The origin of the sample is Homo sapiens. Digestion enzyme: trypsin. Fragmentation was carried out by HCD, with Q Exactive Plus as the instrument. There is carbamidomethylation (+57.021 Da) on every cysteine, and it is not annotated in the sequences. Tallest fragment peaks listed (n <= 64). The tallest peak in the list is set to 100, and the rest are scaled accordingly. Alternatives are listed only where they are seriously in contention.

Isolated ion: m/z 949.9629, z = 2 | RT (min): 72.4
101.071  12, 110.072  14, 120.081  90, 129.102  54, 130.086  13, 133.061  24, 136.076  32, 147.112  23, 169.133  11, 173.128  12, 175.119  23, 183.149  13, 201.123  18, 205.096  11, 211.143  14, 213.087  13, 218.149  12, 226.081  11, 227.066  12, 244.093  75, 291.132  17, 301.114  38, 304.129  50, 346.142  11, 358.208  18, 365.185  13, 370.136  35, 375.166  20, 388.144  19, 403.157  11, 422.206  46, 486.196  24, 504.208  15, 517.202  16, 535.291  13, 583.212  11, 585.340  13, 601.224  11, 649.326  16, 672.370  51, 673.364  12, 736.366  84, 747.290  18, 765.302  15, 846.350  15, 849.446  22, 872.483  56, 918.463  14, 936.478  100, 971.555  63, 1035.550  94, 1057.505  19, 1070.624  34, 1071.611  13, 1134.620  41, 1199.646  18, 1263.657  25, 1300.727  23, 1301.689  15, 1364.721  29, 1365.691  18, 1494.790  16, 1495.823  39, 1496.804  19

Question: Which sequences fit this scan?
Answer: {"DQGSFTEVVSISNLGM(+15.99)AK": "confident, 99%"}

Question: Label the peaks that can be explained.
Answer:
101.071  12 Imm-Q, 110.072  14 n/a, 120.081  90 Imm-F, 129.102  54 y1-H2O+, 130.086  13 y1-NH3+, 133.061  24 n/a, 136.076  32 n/a, 147.112  23 y1+, 169.133  11 n/a, 173.128  12 n/a, 175.119  23 n/a, 183.149  13 n/a, 201.123  18 y2-NH3+, 205.096  11 n/a, 211.143  14 n/a, 213.087  13 n/a, 218.149  12 y2+, 226.081  11 b2-H2O+, 227.066  12 b2-NH3+, 244.093  75 b2+, 291.132  17 n/a, 301.114  38 b3+, 304.129  50 n/a, 346.142  11 n/a, 358.208  18 y4-CH4SO+, 365.185  13 y3+, 370.136  35 b4-H2O+, 375.166  20 n/a, 388.144  19 b4+, 403.157  11 n/a, 422.206  46 y4+, 486.196  24 n/a, 504.208  15 n/a, 517.202  16 b5-H2O+, 535.291  13 y5+, 583.212  11 n/a, 585.340  13 n/a, 601.224  11 n/a, 649.326  16 y6+, 672.370  51 y7-CH4SO+, 673.364  12 n/a, 736.366  84 y7+, 747.290  18 b7-H2O+, 765.302  15 b7+, 846.350  15 n/a, 849.446  22 y8+, 872.483  56 y9-CH4SO+, 918.463  14 y9-H2O+, 936.478  100 y9+, 971.555  63 y10-CH4SO+, 1035.550  94 y10+, 1057.505  19 n/a, 1070.624  34 y11-CH4SO+, 1071.611  13 n/a, 1134.620  41 y11+, 1199.646  18 n/a, 1263.657  25 y12+, 1300.727  23 n/a, 1301.689  15 n/a, 1364.721  29 n/a, 1365.691  18 n/a, 1494.790  16 n/a, 1495.823  39 n/a, 1496.804  19 n/a

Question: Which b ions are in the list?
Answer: b2, b3, b4 and b7.

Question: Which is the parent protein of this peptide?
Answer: Cation-independent mannose-6-phosphate receptor (IGF2R, P11717), residues 837 to 854.

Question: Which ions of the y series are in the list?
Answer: y1, y2, y3, y4, y5, y6, y7, y8, y9, y10, y11 and y12.

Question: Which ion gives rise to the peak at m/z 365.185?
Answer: Ion: y3+. m/z: 365.185. Corresponds to the last 3 residues (MAK), charge 1+.